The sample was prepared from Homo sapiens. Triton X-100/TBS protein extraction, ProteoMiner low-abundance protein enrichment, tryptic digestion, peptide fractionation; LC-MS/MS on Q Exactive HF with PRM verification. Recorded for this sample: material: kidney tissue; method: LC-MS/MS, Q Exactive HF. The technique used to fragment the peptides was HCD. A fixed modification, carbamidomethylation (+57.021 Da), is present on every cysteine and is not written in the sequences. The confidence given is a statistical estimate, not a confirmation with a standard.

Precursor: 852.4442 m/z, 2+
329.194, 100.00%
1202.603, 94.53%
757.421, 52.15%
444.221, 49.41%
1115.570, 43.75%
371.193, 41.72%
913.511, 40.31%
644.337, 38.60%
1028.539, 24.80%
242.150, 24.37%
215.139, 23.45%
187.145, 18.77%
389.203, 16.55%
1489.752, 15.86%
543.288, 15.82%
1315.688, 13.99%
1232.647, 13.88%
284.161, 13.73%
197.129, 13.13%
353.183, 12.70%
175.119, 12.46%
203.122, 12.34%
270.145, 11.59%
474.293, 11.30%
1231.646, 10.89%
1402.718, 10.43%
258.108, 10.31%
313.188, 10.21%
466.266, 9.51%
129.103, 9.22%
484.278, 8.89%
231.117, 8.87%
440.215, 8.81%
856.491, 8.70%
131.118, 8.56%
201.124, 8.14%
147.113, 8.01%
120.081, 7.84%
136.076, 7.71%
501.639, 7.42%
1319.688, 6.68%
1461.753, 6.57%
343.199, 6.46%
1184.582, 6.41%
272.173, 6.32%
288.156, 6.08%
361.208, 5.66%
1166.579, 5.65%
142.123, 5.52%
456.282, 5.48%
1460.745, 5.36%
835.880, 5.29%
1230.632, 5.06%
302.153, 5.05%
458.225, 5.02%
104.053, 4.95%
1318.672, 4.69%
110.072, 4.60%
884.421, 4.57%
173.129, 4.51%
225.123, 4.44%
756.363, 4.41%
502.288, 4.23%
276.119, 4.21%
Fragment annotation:
173.13	internal SL-CO
175.12	y1
187.15	a2
197.13	b2-H2O
201.12	internal SL
215.14	b2
258.11	internal TSS-H2O
270.15	internal SSL-H2O
272.17	y2
276.12	internal TSS
284.16	b3-H2O
288.16	internal SSL
329.19	y3
361.21	a4
371.19	b4-H2O
389.20	b4
444.22	y4
474.29	a5
484.28	b5-H2O
502.29	b5
543.29	y5
644.34	y6
757.42	y7
856.49	y8
913.51	y9
1028.54	y10
1115.57	y11
1184.58	y12-H2O
1202.60	y12
1315.69	y13
1402.72	y14
1489.75	y15
Sequence: ITSSLSSDGVLTVN[Deamidated]GPR - secure
Precursor mass error: +0.1 ppm | Share of listed intensity explained: 75% | Organism: Homo sapiens | Neutral mass: 1702.874 Da | Residues the ladder does not order: I1-T2